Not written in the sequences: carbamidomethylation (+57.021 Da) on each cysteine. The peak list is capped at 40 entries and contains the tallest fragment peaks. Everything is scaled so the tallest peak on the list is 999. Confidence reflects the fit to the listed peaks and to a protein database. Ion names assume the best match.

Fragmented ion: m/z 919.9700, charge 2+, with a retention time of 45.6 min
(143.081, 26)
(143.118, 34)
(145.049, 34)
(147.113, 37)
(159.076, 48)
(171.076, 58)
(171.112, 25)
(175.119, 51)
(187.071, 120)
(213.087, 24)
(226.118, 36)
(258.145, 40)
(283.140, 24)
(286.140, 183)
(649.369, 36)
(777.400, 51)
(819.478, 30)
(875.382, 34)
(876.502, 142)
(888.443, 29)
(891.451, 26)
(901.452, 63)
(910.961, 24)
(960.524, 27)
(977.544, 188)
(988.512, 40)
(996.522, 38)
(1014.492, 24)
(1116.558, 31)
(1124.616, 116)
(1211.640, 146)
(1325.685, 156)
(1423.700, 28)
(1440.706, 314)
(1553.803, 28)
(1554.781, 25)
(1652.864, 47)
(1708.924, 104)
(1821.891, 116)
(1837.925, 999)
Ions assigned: y1 +K = 147.113; y5 = 649.369; y7 +GI = 819.478; y8 +G = 876.502; y9 +T = 977.544; y10 +F = 1124.616; y11 +S = 1211.640; y12 +N = 1325.685; y13 +D = 1440.706; y14 +L = 1553.803; y14++ = 777.400; y15 +V = 1652.864; y16++ +E = 891.451; b2 +GE = 187.071; b3 +V = 286.140; y9-NH3 = 960.524; y13-NH3 = 1423.700; a2 = 159.076; a3 = 258.145; precursor-H2O++ = 910.961; GI-CO internal = 143.118; GI internal = 171.112
Leading candidate: GEVLDNSFTGGICK[Methyl]TVK, probability 80% / GEVLDNSFTGGICKTVK[Methyl], probability 5% / another sequence or form, probability 15%
The doubt is over which residue is modified.
Protein: Complement component C6 (C6, P13671) | Position in protein: 206-222 | Observed mass: 1837.925 Da

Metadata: Organism of origin: Homo sapiens. Sample details: material: laser-microdissected glomeruli (FFPE kidney biopsy); clinical group: C3 glomerulonephritis. The enzyme used for digestion was trypsin.